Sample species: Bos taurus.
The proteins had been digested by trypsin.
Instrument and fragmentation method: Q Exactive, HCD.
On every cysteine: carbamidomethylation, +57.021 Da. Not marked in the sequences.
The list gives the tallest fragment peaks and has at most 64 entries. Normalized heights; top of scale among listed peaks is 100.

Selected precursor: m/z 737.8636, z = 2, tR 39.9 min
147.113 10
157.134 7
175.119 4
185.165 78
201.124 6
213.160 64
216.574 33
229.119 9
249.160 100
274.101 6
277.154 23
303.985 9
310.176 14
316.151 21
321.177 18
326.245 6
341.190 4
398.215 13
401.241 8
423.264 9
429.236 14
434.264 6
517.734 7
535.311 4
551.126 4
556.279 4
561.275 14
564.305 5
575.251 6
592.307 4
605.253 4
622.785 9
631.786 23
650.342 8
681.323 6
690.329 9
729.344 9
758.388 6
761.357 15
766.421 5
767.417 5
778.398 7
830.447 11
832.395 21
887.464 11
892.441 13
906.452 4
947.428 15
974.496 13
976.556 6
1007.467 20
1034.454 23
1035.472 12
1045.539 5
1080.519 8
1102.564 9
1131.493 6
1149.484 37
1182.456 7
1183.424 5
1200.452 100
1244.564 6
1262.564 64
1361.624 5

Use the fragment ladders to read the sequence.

The neutral mass of the precursor (m/z 737.8636, 2+) is 1473.713 Da.

Here is the y series, read from the C-terminus and starting from water plus a proton (19.018):
y1 147.113: +128.095 = K
y3 341.190: +194.077 = a gap that could be G + H
y4 398.215: +57.025 = G
y5 561.275: +163.060 = Y
y6 690.329: +129.054 = E
y7 761.357: +71.028 = A
y8 832.395: +71.038 = A
y9 947.428: +115.033 = D
y10 1034.454: +87.026 = S
y11 1149.484: +115.030 = D
y12 1262.564: +113.080 = L/I
y13 1361.624: +99.060 = V
From the final y ion to the full peptide (MH+): 113.10 = L/I

b series, reading in from the N-terminus, initial value a proton (1.007):
b2 213.160: +212.153 = a gap that could be L/I + V
b3 326.245: +113.085 = L/I

Combined: LVLDSDAAEYG{194.077}K. These steps give only the mass of each gap. Any L could be I.

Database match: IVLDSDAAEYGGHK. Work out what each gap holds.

194.077 Da is GH, whose residues add up to 194.080.
Calculated mass 1473.710 Da; observed 1473.713 Da.

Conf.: 0.99
Marked peaks: y1 +K 147.11, y3 +GH 341.19, y4 +G 398.22, y5 +Y 561.28, y6 +E 690.33, y7 +A 761.36, y8 +A 832.40, y9 +D 947.43, y10 +S 1034.45, y10++ 517.73, y11 +D 1149.48, y11++ 575.25, y12 +L 1262.56, y12++ 631.79, y13 +V 1361.62, y13++ 681.32, b2 +IV 213.16, b3 +L 326.25, y12-H2O 1244.56, y12-H2O++ 622.79, b4-H2O 423.26, a2 185.17, parent-NH3++ 729.34, internal LD-CO 201.12, internal LD 229.12, internal LDS 316.15
Further peaks fit a co-eluting peptide: SGETGASGPPGFVGEK/2 at m/z 738.85, with y8 830.45, y9 887.46, y10 974.50, y11 1045.54